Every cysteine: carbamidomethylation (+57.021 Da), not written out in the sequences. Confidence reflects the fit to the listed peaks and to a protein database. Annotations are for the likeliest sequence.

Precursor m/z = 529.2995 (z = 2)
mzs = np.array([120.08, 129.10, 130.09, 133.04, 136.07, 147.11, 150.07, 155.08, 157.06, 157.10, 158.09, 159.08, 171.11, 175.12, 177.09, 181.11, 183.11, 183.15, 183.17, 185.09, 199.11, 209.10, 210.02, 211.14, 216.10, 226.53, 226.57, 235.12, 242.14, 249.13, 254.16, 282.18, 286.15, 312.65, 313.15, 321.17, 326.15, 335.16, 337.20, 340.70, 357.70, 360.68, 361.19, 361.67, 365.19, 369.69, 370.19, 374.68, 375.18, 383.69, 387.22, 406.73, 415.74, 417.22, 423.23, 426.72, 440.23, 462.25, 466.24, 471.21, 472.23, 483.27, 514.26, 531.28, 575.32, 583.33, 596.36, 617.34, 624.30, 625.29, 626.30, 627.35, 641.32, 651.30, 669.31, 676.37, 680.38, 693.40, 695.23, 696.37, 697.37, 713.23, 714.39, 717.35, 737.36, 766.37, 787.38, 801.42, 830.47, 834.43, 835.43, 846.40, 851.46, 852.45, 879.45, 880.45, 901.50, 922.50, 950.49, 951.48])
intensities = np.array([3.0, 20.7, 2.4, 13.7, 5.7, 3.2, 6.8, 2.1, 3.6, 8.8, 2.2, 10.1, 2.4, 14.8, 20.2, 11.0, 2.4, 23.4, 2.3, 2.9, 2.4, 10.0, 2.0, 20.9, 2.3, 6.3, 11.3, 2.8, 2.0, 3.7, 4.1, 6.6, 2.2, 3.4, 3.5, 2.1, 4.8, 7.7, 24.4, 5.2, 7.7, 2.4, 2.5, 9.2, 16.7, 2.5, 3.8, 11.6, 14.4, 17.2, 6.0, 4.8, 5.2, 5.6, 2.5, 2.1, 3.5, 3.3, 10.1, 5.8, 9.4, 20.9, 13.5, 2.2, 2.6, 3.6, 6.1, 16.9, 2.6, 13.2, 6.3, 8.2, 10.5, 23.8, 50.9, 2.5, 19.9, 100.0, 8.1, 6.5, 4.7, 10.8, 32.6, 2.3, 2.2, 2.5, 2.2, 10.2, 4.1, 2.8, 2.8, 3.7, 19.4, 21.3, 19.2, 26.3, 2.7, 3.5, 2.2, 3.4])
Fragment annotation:
175.12  y(1)+ +R
483.27  y(4)+ +PPN
596.36  y(5)+ +L
693.40  y(6)+ +P
830.47  y(7)+ +H
415.74  y(7)++
901.50  y(8)+ +A
157.10  b(2)+ +GV
365.19  b(4)+ +AH
462.25  b(5)+ +P
158.09  y(1)-NH3+
466.24  y(4)-NH3+
676.37  y(6)-NH3+
129.10  a(2)+
337.20  a(4)+
Shortlist:
#1 GVAHPLPPNR 99%
PTMs: none
Chemical formula: C47H76N16O12
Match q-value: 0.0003
Protein match: ABC transporter permease (CBS1_04830, A0ABX5QRX3)
Precursor neutral mass: 1056.584 Da
Residues whose order the peaks leave open: G1-V2, P7-N9

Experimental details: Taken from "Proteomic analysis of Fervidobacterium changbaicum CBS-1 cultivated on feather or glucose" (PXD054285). Organism of origin: Fervidobacterium changbaicum. Bead-beating protein extraction, short SDS-PAGE migration, single band excision, cysteine alkylation, trypsin digestion; Exploris 480 data-dependent acquisition, label-free spectral counting. Conditions of this sample: strain: CBS-1; genome: CP026721. Enzymatic digestion was performed using trypsin. What were the spectra measured on? Orbitrap Exploris 480.